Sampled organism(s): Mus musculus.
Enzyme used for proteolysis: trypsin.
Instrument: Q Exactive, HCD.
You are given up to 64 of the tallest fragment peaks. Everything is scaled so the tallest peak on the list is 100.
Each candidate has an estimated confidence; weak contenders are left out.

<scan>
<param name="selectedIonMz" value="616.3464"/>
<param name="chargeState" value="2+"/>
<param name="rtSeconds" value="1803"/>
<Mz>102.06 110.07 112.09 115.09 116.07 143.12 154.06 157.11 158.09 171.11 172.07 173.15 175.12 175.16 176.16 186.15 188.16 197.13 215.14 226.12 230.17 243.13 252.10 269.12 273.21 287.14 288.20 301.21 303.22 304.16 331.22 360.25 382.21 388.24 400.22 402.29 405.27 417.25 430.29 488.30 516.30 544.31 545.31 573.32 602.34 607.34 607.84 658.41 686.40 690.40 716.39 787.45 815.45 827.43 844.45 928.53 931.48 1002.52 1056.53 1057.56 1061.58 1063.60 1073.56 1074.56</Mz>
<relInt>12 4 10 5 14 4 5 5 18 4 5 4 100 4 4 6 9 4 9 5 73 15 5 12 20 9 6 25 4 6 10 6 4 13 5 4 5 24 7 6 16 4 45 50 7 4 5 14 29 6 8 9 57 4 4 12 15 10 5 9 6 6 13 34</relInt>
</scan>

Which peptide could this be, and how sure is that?
[+229.1629]-ASQGLELER
Assignment confidence: confident

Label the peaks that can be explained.
102.06: imm E
112.09: imm R-17
143.12: internal GL-28
157.11: y1-18
158.09: y1-17
171.11: internal GL
175.12: y1
215.14: internal LE-28
230.17: whole tag
243.13: internal LE
273.21: a1
287.14: y2-17
301.21: b1
304.16: y2
360.25: a2
388.24: b2
400.22: y3-17
417.25: y3
488.30: a3
516.30: b3
573.32: b4
607.34: precursor-18^2+
607.84: precursor-18^2+ M+1
658.41: a5
686.40: b5
716.39: y6
787.45: a6
815.45: b6
844.45: y7
928.53: b7
931.48: y8

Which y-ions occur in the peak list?
y1, y2, y3, y6, y7 and y8.